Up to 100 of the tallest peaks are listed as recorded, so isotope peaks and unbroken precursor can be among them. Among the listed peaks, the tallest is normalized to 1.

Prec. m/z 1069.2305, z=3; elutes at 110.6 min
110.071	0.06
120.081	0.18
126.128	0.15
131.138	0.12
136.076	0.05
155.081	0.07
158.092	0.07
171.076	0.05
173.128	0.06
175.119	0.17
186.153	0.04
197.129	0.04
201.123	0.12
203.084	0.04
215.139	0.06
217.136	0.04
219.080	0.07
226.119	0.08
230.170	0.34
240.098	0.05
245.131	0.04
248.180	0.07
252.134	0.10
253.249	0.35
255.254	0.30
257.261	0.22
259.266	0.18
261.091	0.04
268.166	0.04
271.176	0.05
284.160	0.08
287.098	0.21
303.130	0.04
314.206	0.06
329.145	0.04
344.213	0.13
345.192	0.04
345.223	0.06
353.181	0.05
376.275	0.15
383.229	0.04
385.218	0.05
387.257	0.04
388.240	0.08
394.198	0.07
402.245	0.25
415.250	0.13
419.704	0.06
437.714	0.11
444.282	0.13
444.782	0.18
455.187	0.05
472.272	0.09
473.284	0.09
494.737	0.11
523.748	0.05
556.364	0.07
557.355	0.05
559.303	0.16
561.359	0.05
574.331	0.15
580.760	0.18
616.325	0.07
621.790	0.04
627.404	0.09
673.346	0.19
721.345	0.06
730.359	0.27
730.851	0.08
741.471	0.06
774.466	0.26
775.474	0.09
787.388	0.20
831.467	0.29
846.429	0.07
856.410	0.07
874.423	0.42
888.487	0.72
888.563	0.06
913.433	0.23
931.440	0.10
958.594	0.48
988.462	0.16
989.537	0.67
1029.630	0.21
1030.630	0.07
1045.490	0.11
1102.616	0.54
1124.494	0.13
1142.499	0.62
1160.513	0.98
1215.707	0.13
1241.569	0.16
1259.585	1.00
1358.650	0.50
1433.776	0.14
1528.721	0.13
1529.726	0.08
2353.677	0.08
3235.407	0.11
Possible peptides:
* [+229.1629]-NAGSGGGGSGGGDVVTSLLSMLLTGGSLTAGGLR: almost certain
Modifications: a TMT 6/10/11-plex tag on the N-terminus | Chemical formula: C130[13C]4H230N39[15N]O48S | Monoisotopic mass: 3204.6611 Da | Precursor mass error: +2.7 ppm | Intensity explained: 65% | Backbone bonds with an ion: 25 of 33 | Source protein: Metacaspase-1 (KIW84_034836, A0A9D5B1M8) | Neutral mass: 3204.670 Da
Fragment ions: tag reporter 126.128; tag reporter 131.138; y_1-NH3 158.092; int VT-CO 173.128; y_1 175.119; int LT-H2O 197.129; int VT 201.123; int LT 215.139; int ML-CO 217.136; int SM 219.080; whole tag 230.170; int ML 245.131; y_2-NH3 271.176; int GGGD 287.098; int TGGS 303.130; int SLL 314.206; int GGDV 329.145; b_1 344.213; y_3 345.223; y_4-NH3 385.218; a_2 387.257; y_4 402.245; b_2 415.250; b_3 472.272; y_5 473.284; b_4 559.303; y_6 574.331; b_5 616.325; b_6 673.346; b_8 787.388; y_9 831.467; a_9 846.429; b_9-H2O 856.410; b_9 874.423; y_10 888.487; b_10-H2O 913.433; b_10 931.440; b_11 988.462; y_11 989.537; b_12 1045.490; y_12 1102.616; b_13-H2O 1142.499; b_13 1160.513; y_13 1215.707; b_14-H2O 1241.569; b_14 1259.585; b_15 1358.650; y_15 1433.776; b_17-H2O 1528.721; b_17-H2O iso1 1529.726

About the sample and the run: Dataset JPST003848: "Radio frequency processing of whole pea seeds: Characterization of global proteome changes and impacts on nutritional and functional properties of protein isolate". Derived from Lathyrus oleraceus subsp. oleraceus. Experimental condition: material: seed protein isolate. Protein cleavage by trypsin. Acquisition was done on Q Exactive.